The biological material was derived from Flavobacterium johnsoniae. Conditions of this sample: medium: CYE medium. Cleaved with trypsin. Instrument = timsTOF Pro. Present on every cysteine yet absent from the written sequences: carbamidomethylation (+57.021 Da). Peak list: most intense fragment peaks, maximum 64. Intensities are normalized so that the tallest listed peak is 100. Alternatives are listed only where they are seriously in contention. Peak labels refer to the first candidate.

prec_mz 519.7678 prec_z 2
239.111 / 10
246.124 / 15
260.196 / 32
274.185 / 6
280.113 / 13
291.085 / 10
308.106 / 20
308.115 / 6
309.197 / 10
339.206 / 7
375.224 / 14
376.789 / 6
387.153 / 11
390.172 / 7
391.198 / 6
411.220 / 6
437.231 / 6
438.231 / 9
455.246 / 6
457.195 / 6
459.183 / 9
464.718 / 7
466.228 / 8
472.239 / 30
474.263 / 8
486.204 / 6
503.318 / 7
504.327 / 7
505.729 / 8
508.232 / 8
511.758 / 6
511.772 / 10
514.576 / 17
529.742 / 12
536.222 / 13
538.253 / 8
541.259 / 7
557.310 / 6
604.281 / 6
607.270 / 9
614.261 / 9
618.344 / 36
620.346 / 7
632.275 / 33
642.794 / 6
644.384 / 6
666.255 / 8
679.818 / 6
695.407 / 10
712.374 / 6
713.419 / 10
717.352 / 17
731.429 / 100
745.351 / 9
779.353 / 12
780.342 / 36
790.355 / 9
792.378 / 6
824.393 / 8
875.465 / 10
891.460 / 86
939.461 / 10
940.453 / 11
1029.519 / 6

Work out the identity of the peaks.
ion	m/z
y2	260.196
y3	375.224
y4	503.318
y5	618.344
y6	731.429
y7	891.460
b2	308.106
b4	536.222
b6^2+	390.172
y6-18	713.419
y7-18^2+	437.231
a2	280.113
IDKD internal	472.239

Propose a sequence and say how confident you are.
1. FCIDKDLK	99%

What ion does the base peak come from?
m/z 731.429 is due to y6, that is, the last 6 residues (IDKDLK), charge 1+.

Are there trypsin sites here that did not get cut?
Yes; the enzyme missed 1, after K5.

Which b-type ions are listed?
b2, b4 and b6.